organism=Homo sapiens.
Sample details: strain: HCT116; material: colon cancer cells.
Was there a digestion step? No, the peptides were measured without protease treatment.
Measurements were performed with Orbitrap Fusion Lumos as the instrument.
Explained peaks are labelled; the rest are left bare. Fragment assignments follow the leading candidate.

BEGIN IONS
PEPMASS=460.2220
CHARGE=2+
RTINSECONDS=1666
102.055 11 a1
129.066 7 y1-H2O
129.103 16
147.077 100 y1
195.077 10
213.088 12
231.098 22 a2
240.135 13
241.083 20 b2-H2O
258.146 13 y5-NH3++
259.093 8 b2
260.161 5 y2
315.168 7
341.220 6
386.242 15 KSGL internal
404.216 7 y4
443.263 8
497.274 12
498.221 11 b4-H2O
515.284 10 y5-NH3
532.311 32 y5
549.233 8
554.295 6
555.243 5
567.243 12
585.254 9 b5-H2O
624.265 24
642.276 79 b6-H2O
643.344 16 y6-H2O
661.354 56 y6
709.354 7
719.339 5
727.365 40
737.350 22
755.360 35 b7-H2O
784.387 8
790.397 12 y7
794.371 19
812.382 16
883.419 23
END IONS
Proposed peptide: EEEKSGLQ
Probability correct: 0.75
Also possible: EEEKSGLGA, 0.10
Precursor neutral mass: 918.429 Da